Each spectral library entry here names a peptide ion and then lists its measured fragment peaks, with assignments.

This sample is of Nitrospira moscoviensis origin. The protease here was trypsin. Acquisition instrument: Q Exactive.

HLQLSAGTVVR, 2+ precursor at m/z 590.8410
110.071 (100) (imm H)
223.154 (67) (a2)
251.149 (59) (b2)
930.521 (50) (y9)
86.097 (45) (imm L/I)
175.118 (26) (y1)
802.463 (25) (y8)
1043.601 (23) (y10)
470.352 (21)
689.389 (21) (y7)
96.940 (19)
361.195 (18) (b3-H2O)
84.081 (17)
531.318 (16) (y5)
1198.002 (15)
690.375 (14)
725.714 (13)
281.470 (13)
523.611 (12)
106.543 (12)
86.284 (12)
ID confidence: near certain

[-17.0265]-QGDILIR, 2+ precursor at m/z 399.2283
86.097 (100) (imm L/I)
89.060 (83)
175.118 (49) (y1)
133.085 (48)
401.284 (44) (y3)
288.201 (33) (y2)
84.081 (29)
369.177 (22) (a4)
99.080 (19)
72.081 (17)
72.462 (15)
114.091 (15)
201.123 (14)
175.015 (13)
70.066 (12)
88.040 (12) (imm D)
129.102 (11)
72.467 (10)
188.143 (10)
177.111 (10)
566.275 (9)
115.075 (9)
84.045 (9) (a1)
69.070 (8)
99.044 (8)
199.180 (8)
301.016 (7)
120.081 (7)
87.044 (7)
110.071 (6)
470.363 (6)
383.953 (6)
130.086 (5)
271.177 (5) (y2-NH3)
122.096 (5)
59.050 (5)
56.050 (5)
397.171 (5) (b4)
103.075 (5)
136.075 (5)
158.092 (5) (y1-NH3)
143.117 (4)
262.248 (4)
128.070 (4)
119.773 (4)
113.071 (4)
58.842 (4)
77.409 (4)
256.007 (4)
85.102 (4)
108.776 (4)
110.702 (4)
119.764 (4)
100.159 (4)
ID confidence: very likely

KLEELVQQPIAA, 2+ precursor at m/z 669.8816
183.148 (100)
129.102 (56)
201.122 (50)
968.536 (44) (b8)
712.420 (42) (b6)
101.071 (40) (imm Q)
211.143 (36)
183.112 (30)
840.472 (30) (b7)
161.091 (28) (y2)
371.227 (28) (b3)
257.123 (27)
613.352 (27) (b5)
643.385 (27)
175.118 (26)
136.075 (23)
102.055 (21) (imm E)
282.179 (16) (int PIA)
211.107 (14)
420.742 (13) (b7^2)
695.366 (12)
240.096 (12)
515.326 (12)
951.507 (11) (b8-NH3)
485.270 (11)
146.092 (9)
233.127 (9)
242.184 (8) (b2)
823.447 (8) (b7-NH3)
372.173 (8) (int LEE)
274.187 (8)
361.026 (8)
215.139 (8)
726.420 (8)
228.132 (8)
387.270 (7)
340.149 (7)
950.516 (7) (b8-H2O)
229.116 (7)
239.113 (7)
212.102 (7)
359.026 (7)
129.065 (7)
356.714 (7) (b6^2)
353.215 (6) (b3-H2O)
970.512 (6)
453.231 (6)
857.490 (6)
484.768 (6) (b8^2)
1229.598 (6)
481.272 (6)
115.086 (6)
586.359 (6)
581.330 (6) (b10-NH3^2)
208.107 (5)
585.351 (5)
226.117 (5)
358.157 (5)
467.257 (5) (int QQPI)
500.266 (5) (b4)
209.091 (5)
261.122 (5)
533.297 (5) (b9^2)
450.234 (5)
ID confidence: near certain

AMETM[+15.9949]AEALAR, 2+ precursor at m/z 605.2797
175.089 (100) (a2)
127.086 (85)
129.102 (77)
86.097 (57) (imm L/I)
630.350 (56) (y6)
110.071 (45)
84.081 (43)
175.118 (39) (y1)
203.083 (38) (b2)
943.462 (26)
430.274 (25) (y4)
586.286 (25)
559.314 (25) (y5)
130.065 (18)
814.435 (17) (y8-CH4SO)
240.132 (17)
147.112 (17)
159.091 (16)
878.428 (16) (y8)
246.155 (14) (y2)
102.055 (14) (imm E)
120.080 (14)
944.482 (14)
713.380 (14)
84.045 (14) (imm E-H2O)
219.116 (13)
158.092 (12) (y1-NH3)
247.110 (12)
130.085 (11)
362.178 (11)
777.382 (10) (y7)
723.349 (10)
359.237 (10) (y3)
185.092 (10)
360.119 (9)
342.111 (9)
297.152 (9)
341.087 (8)
171.147 (8)
369.082 (8)
101.107 (8)
213.086 (8)
153.587 (7)
333.192 (7)
127.095 (7)
85.010 (7)
200.139 (7)
662.591 (6)
337.341 (6)
311.292 (6)
127.776 (6)
284.137 (6)
209.046 (6)
223.060 (6)
ID confidence: near certain

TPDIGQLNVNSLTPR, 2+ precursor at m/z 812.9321
314.133 (100) (b3)
1198.649 (86) (y11)
213.086 (53) (int PD)
900.484 (50) (y8)
1013.567 (45) (y9)
171.112 (31) (a2)
272.169 (29) (y2)
399.222 (29) (a4)
201.122 (27)
199.107 (27) (b2)
687.377 (24) (y6)
1141.632 (23) (y10)
786.443 (20) (y7)
1311.726 (19) (y12)
1426.766 (19) (y13)
427.219 (16) (b4)
296.123 (15) (b3-H2O)
173.128 (15)
341.218 (14)
326.170 (13) (int PDI)
573.335 (12) (y5)
373.218 (12) (y3)
129.101 (11)
175.118 (10) (y1)
298.175 (10)
1181.619 (10) (y11-NH3)
1309.688 (9)
299.170 (9) (int IGQ)
120.080 (8)
155.080 (8)
255.144 (8) (y2-NH3)
511.252 (7) (int PDIGQ)
612.300 (7) (b6)
229.117 (7) (int DI)
383.192 (7) (int PDIG)
501.268 (7)
762.405 (6) (y14^2)
824.538 (6)
136.075 (6)
318.142 (6)
734.418 (6)
409.206 (6) (b4-H2O)
244.166 (5)
991.553 (5)
486.301 (5) (y4)
1154.622 (5)
185.091 (5) (int PD-CO)
115.086 (5)
186.086 (5) (int GQ)
969.510 (5)
355.198 (5)
655.353 (4)
323.207 (4)
1629.616 (4)
1400.817 (4)
1124.595 (4) (y10-NH3)
301.046 (4)
141.101 (4)
594.283 (4) (b6-H2O)
512.276 (4)
270.109 (4)
414.196 (4) (int DIGQ)
169.132 (4)
804.924 (4)
ID confidence: near certain